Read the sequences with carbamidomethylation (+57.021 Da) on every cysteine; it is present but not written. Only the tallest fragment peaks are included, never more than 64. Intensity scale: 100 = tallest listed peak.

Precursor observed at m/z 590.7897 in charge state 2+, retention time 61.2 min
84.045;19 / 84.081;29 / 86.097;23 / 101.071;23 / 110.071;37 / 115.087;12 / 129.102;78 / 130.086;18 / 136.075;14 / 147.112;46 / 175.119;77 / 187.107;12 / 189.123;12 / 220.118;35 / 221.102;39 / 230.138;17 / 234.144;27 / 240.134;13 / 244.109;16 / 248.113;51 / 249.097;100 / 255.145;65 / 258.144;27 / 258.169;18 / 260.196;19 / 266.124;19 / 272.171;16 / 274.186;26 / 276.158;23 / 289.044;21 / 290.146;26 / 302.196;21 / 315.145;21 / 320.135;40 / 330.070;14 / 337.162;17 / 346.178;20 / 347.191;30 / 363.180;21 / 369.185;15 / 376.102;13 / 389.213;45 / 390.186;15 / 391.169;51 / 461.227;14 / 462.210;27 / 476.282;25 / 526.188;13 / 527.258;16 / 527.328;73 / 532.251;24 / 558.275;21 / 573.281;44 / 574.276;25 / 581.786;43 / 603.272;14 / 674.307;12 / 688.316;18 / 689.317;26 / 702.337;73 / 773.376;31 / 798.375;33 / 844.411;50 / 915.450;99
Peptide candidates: {"QHAAAPTDDRV": "99%"}
Modifications: none; Elemental formula: C48H77N17O18; Calculated mass: 1179.5632 Da; Explained intensity: 43%; Bonds covered: 7 of 10; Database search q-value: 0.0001; Protein match: Proteolipid protein 2 (plp2b, B0S6H4); Species: Danio rerio
Marked peaks:
mz,ion
84.045,imm Q-NH3
101.071,a(1)
110.071,imm H
240.134,internal AAP
248.113,b(2)-H2O
249.097,b(2)-NH3
266.124,b(2)
274.186,y(2)
320.135,b(3)-NH3
337.162,b(3)
389.213,y(3)
390.186,b(4)-H2O
391.169,b(4)-NH3
461.227,b(5)-H2O
462.210,b(5)-NH3
532.251,b(10)^2
558.275,b(6)-H2O
581.786,prec-H2O^2
702.337,y(6)
773.376,y(7)
844.411,y(8)
915.450,y(9)

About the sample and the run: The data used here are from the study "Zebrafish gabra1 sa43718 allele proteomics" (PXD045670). Sample origin: Danio rerio. For digestion, trypsin was used. Source instrument: Q Exactive.